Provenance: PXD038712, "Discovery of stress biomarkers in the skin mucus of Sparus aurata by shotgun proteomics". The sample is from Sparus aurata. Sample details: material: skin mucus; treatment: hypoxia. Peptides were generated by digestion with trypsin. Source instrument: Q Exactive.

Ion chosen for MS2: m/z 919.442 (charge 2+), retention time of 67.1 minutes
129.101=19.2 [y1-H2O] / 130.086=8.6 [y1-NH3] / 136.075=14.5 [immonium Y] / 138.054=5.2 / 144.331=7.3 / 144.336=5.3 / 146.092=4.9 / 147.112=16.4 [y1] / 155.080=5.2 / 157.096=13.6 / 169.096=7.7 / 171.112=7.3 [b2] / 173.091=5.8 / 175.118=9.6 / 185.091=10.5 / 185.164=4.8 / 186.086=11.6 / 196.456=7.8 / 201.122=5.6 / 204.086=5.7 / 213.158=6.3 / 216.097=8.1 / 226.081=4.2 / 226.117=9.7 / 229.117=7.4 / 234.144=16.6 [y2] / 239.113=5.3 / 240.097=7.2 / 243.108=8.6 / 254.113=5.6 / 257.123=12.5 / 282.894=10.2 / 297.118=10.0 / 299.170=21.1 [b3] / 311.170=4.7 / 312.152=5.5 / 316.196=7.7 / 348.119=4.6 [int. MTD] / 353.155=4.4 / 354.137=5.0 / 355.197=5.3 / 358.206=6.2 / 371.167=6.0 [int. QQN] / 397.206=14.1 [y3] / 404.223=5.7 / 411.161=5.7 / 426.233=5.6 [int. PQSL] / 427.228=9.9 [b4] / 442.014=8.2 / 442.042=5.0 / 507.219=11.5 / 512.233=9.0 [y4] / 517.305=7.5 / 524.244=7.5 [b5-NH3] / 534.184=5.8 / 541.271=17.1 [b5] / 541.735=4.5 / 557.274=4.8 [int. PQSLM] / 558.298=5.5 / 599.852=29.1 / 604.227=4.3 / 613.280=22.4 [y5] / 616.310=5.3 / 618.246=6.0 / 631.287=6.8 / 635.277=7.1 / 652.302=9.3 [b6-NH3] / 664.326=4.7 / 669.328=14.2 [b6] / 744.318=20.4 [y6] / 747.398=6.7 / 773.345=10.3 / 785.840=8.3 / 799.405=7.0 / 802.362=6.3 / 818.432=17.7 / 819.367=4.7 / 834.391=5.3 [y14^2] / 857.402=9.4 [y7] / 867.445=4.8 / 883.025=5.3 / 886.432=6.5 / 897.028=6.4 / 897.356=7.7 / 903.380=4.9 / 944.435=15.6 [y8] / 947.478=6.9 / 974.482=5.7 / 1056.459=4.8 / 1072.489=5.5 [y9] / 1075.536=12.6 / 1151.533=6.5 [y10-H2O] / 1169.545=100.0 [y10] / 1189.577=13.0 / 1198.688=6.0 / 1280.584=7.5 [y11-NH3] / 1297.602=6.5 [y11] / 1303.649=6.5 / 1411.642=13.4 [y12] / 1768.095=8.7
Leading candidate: LGQQNQPQSLMTDYSK (0.99)
Mods: none | Formula: C77H124N22O28S | Calculated monoisotopic mass: 1836.8676 Da | Explained intensity: 44% | Cleavages seen: 14 of 15 | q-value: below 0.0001 | Organism: Sparus aurata | Measured neutral mass: 1836.869 Da